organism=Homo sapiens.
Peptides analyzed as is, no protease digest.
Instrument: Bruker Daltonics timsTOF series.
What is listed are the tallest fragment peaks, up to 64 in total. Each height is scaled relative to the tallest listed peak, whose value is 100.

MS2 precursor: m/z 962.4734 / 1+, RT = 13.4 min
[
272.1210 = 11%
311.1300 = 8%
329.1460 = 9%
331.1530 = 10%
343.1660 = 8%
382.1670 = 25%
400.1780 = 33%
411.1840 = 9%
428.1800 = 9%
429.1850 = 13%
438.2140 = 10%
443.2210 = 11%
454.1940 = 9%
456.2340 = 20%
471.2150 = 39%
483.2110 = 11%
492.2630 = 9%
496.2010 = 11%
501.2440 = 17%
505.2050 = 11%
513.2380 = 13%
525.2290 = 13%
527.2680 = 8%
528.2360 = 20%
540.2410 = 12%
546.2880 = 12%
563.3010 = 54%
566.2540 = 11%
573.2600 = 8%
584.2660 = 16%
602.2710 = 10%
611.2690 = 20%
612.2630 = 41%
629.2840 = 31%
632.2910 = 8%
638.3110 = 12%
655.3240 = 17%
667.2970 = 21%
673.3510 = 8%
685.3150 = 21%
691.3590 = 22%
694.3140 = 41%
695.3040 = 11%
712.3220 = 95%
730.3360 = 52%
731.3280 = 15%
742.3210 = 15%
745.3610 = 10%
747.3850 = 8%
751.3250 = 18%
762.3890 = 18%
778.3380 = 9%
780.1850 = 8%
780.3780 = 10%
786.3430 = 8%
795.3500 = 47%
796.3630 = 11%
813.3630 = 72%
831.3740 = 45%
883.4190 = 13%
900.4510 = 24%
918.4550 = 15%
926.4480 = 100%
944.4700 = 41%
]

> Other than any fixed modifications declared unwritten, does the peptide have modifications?
Negative.

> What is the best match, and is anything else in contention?
AEAQAGTTTL 99%

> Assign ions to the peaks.
492.2630 = y5, 563.3010 = y6, 691.3590 = y7, 762.3890 = y8, 272.1210 = b3, 400.1780 = b4, 471.2150 = b5, 528.2360 = b6, 629.2840 = b7, 730.3360 = b8, 831.3740 = b9, 673.3510 = y7-18, 745.3610 = y8-17, 454.1940 = b5-17, 611.2690 = b7-18, 612.2630 = b7-17, 712.3220 = b8-18, 813.3630 = b9-18, 443.2210 = a5, 944.4700 = precursor-18, 311.1300 = internal EAQ-18, 329.1460 = internal EAQ, 331.1530 = internal AGTT, 731.3280 = b8+i

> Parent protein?
Host cell factor 1 (HCFC1, P51610), residues 1593 to 1602.

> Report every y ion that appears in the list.
y5, y6, y7 and y8.

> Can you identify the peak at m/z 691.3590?
m/z 691.3590 is labelled y7, which refers to the last 7 residues (QAGTTTL), charge 1+.

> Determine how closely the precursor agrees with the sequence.
The error is -5.7 ppm relative to the theoretical m/z of 962.4789.